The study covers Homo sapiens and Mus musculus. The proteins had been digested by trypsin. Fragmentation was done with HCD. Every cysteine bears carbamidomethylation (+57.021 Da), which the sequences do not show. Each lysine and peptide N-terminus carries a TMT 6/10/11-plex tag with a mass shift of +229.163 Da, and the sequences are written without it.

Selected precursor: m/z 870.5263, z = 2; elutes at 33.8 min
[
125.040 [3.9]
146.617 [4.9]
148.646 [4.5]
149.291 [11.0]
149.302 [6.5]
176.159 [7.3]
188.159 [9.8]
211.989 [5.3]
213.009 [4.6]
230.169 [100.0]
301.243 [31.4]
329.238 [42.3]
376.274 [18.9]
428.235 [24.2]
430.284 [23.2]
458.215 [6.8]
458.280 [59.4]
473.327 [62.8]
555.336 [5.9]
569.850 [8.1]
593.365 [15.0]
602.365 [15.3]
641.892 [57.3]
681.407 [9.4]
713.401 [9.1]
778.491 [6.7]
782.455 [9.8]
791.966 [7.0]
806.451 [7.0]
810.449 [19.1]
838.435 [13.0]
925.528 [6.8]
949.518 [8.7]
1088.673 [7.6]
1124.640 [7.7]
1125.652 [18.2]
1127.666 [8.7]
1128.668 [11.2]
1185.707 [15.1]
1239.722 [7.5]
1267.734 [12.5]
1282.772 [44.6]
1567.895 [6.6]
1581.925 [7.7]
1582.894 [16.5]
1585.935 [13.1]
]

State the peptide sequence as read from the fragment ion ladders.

Neutral precursor mass: 1739.038 Da, from m/z 870.5263 at charge 2+.

Take water plus a proton (19.018) as the start and read the y series from the C-terminus:
y1 376.274: +357.256 = K(+229.16)
y2 473.327: +97.053 = P
y3 602.365: +129.038 = E
y5 1088.673: +486.308 = tentatively E + K(+229.16), order unknown
y6 1185.707: +97.034 = P
y7 1282.772: +97.065 = P
Whole peptide (MH+) minus the last y ion: 457.27 = tentatively D + L/I, or E + V, or M + P, after taking off the terminal +229.16, order unknown

We read the b series from the N-terminus, starting from a proton (1.007):
b1 329.238: +328.231 = V with the terminal +229.16
b2 458.280: +129.042 = E
b3 555.336: +97.056 = P
b(n) 1267.734: +712.398 = an open gap
What remains between the final b ion and the whole peptide (MH+, less water)? 454.30 = tentatively K(+229.16) + P, order unknown

From these steps alone: VEPP<486.308>EPK.

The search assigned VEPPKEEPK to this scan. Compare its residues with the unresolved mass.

The gap of 486.308 is K[TMT6plex]E, calculated 486.300.
Calculated mass 1739.044 Da; observed 1739.038 Da.

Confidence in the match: 99%
Peak identities: y1+ +K at 376.274, y2+ +P at 473.327, y3+ +E at 602.365, y5+ +KE at 1088.673, y6+ +P at 1185.707, y6++ at 593.365, y7+ +P at 1282.772, y7++ at 641.892, b1+ +V at 329.238, b2+ +E at 458.280, b3+ +P at 555.336, b6++ +PKE at 569.850, b7+ +E at 1267.734, y4-H2O+ at 713.401, a1+ at 301.243, a2+ at 430.284, int EPPK at 681.407, int PPKEE at 810.449, whole tag at 230.169